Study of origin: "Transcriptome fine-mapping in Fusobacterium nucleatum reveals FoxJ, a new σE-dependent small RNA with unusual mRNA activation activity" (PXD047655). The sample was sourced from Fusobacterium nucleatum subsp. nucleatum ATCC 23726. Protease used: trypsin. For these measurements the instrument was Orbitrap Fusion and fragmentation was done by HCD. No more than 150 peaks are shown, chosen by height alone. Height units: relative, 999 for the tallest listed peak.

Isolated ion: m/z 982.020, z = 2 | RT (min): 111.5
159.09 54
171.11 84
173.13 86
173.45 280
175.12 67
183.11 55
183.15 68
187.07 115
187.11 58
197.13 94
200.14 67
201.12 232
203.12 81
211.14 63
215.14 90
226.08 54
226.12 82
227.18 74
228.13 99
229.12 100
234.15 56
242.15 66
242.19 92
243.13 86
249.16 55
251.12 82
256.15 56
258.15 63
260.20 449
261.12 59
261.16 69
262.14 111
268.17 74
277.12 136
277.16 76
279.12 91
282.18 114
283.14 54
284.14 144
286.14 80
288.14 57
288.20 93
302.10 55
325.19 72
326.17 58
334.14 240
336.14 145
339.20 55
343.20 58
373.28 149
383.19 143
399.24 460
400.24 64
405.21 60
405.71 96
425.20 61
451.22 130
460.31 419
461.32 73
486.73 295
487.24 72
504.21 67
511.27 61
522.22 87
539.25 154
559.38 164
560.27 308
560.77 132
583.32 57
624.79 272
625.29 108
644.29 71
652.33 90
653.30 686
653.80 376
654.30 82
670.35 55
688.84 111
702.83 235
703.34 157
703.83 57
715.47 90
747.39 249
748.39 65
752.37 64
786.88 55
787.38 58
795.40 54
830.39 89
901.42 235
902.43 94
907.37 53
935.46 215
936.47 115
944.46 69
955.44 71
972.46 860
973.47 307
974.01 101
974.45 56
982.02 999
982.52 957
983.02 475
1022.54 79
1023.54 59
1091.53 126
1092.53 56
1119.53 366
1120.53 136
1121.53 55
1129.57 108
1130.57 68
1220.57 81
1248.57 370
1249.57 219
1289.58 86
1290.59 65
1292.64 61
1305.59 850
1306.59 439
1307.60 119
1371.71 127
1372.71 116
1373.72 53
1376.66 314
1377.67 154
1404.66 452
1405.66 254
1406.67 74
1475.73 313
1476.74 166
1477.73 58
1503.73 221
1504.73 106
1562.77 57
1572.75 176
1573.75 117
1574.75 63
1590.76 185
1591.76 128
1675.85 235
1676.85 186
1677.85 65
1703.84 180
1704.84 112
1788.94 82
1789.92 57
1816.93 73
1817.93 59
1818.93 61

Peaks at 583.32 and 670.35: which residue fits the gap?
The spacing of 87.03 matches serine (S), whose residue mass is 87.03.

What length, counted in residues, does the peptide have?
It contains 18 residues.

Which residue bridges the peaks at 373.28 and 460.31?
The gap comes to 87.03. The residue that fits is serine (S), residue mass 87.03.

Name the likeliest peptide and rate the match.
RIEPSSC[Carbamidomethyl]AAFEGVVSLLK, confident, 99%

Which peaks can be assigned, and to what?
982.02 → prec 2+
982.52 → prec 2+ 13C
972.46 → b(9)
1305.59 → b(12)
653.30 → b(12) 2+
983.02 → prec 2+ 13C2
399.24 → b(3)
1404.66 → b(13)
260.20 → y(2)
1306.59 → b(12) 13C
460.31 → y(4)
653.80 → b(12) 2+ 13C
1248.57 → b(11)
1119.53 → b(10)
1376.66 → a(13)
1475.73 → a(14)
560.27 → b(10) 2+
973.47 → b(9) 13C
486.73 → b(9) 2+
624.79 → b(11) 2+
1405.66 → b(13) 13C
334.14 → int(FEG)
702.83 → b(13) 2+
901.42 → b(8)
1675.85 → y(16)-H2O
201.12 → int(SL)
1503.73 → b(14)
1249.57 → b(11) 13C
1676.85 → y(16)-H2O 13C
1590.76 → b(15)
1703.84 → b(16)
1572.75 → b(15)-H2O
1476.74 → a(14) 13C
559.38 → y(5)
703.34 → b(13) 2+ 13C
1377.67 → a(13) 13C
373.28 → y(3)
1120.53 → b(10) 13C
277.12 → int(FE)
560.77 → b(10) 2+ 13C
1591.76 → b(15) 13C
1091.53 → a(10)
1307.60 → b(12) 13C2
1573.75 → b(15)-H2O 13C
187.07 → int(EG)
1704.84 → b(16) 13C
625.29 → b(11) 2+ 13C
1504.73 → b(14) 13C
902.43 → b(8) 13C
242.19 → y(2)-H2O
715.47 → y(7)
215.14 → int(IE-CO)
830.39 → b(7)
173.13 → int(SL-CO)
243.13 → int(IE)
654.30 → b(12) 2+ 13C2
1788.94 → a(17)
1220.57 → a(11)
286.14 → int(EGV)
227.18 → int(LL)
1406.67 → b(13) 13C2
461.32 → y(4) 13C
1816.93 → b(17)
487.24 → b(9) 2+ 13C
644.29 → b(12)-H2O 2+
955.44 → b(9)-NH3
944.46 → a(9)
1677.85 → y(16)-H2O 13C2
400.24 → b(3) 13C
752.37 → b(14) 2+
1574.75 → b(15)-H2O 13C2
1818.93 → b(17) 13C2
1817.93 → b(17) 13C
1477.73 → a(14) 13C2
787.38 → b(15)-H2O 2+ 13C
187.11 → int(VS)
343.20 → int(GVVS)
1562.77 → a(15)
703.83 → b(13) 2+ 13C2
583.32 → b(5)
1092.53 → a(10) 13C
786.88 → b(15)-H2O 2+
670.35 → b(6)
1121.53 → b(10) 13C2
183.11 → int(SL-H2O)
Probably co-isolated: FGTTDIGYYFNADQNQATPWINYDK, 3+, precursor 981.45. Ions: y(2) 262.14, y(3) 425.20, b(5) 522.22, y(4) 539.25, y(5) 652.33, y(7) 935.46